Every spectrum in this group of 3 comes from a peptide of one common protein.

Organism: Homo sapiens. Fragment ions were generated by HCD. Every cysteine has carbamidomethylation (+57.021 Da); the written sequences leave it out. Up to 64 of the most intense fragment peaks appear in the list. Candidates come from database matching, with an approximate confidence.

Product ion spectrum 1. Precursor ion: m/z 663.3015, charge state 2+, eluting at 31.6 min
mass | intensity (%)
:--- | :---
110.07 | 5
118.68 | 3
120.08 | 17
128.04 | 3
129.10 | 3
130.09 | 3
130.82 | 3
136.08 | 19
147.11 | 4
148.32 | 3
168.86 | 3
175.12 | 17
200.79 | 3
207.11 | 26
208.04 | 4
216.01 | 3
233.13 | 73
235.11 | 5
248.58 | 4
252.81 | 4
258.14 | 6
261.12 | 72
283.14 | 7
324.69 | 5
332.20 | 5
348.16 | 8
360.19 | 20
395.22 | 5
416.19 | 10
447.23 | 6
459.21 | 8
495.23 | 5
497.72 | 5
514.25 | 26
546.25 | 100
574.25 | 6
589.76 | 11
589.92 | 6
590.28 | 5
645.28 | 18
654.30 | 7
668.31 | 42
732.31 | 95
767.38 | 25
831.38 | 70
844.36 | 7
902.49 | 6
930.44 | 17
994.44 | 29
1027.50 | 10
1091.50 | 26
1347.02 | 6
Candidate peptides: {"FSPYVSADM[Oxidation]HR": "very high, 99%"}
Fragment annotation:
175.12	y_1 +R
459.21	y_3 +M[Oxidation]H
574.25	y_4 +D
645.28	y_5 +A
732.31	y_6 +S
831.38	y_7 +V
416.19	y_7^2+
994.44	y_8 +Y
497.72	y_8^2+
1091.50	y_9 +P
546.25	y_9^2+
589.76	y_10^2+ +S
235.11	b_2 +FS
495.23	b_4 +PY
395.22	y_3-64
767.38	y_7-64
1027.50	y_9-64
514.25	y_9-64^2+
207.11	a_2
654.30	p-18^2+
233.13	internal PY-28
258.14	internal VSA
261.12	internal PY
360.19	internal PYV
447.23	internal SPYV
110.07	imm H
120.08	imm F
136.08	imm Y

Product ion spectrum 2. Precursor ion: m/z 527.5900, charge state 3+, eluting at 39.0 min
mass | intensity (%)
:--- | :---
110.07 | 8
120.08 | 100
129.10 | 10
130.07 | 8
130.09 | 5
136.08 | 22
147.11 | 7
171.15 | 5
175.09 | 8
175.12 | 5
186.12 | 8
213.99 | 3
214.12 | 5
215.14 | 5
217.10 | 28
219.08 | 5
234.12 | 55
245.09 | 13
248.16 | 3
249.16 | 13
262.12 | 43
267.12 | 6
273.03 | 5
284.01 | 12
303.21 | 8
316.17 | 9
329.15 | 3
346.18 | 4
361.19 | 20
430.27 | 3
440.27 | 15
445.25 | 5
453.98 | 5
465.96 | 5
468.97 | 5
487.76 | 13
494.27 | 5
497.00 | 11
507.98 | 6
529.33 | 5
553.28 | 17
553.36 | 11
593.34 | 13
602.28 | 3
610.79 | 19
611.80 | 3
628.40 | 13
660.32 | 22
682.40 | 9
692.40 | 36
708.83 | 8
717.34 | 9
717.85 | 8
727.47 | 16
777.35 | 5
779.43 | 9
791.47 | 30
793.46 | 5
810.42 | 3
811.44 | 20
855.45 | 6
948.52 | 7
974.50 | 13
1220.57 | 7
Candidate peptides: {"FNVDMYEEIHRK": "very high, 99%"}
Fragment annotation:
147.11	y_1 +K
303.21	y_2 +R
440.27	y_3 +H
553.36	y_4 +I
682.40	y_5 +E
811.44	y_6 +E
974.50	y_7 +Y
487.76	y_7^2+
553.28	y_8^2+ +M
1220.57	y_9 +D
610.79	y_9^2+
660.32	y_10^2+ +V
717.34	y_11^2+ +N
262.12	b_2 +FN
361.19	b_3 +V
129.10	y_1-18
130.09	y_1-17
602.28	y_9-17^2+
245.09	b_2-17
234.12	a_2
186.12	internal NV-28
214.12	internal NV
329.15	internal NVD
110.07	imm H
120.08	imm F
136.08	imm Y

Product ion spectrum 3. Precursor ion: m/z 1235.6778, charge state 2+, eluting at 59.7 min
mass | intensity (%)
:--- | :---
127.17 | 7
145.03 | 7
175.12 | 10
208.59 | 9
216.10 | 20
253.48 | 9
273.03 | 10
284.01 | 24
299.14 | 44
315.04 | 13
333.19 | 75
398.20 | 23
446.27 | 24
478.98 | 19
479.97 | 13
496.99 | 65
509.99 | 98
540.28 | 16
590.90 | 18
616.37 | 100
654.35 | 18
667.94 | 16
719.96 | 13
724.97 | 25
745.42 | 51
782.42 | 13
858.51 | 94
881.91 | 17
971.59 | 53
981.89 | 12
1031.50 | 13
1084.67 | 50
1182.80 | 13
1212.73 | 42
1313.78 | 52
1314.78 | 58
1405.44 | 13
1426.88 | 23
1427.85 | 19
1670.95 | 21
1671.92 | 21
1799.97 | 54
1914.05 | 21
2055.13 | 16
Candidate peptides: {"NTTVAALEDELTQLILEGLISAR": "very high, 99%"}
Fragment annotation:
175.12	y_1 +R
333.19	y_3 +SA
446.27	y_4 +I
616.37	y_6 +GL
745.42	y_7 +E
858.51	y_8 +L
971.59	y_9 +I
1084.67	y_10 +L
1212.73	y_11 +Q
1313.78	y_12 +T
1426.88	y_13 +L
1670.95	y_15 +DE
1799.97	y_16 +E
2055.13	y_19 +AAL
216.10	b_2 +NT
299.14	b_3-18
398.20	b_4-18
540.28	b_6-18
654.35	b_7-17
782.42	b_8-18
1314.78	y_12 isotope

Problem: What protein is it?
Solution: COP9 signalosome complex subunit 1 (GPS1, Q13098).

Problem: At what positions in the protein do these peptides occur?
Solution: FNVDMYEEIHRK (86-97), FSPYVSADMHR (378-388), NTTVAALEDELTQLILEGLISAR (394-416).

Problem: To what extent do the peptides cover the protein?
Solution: Coverage by residue: 46 of 491 (9%).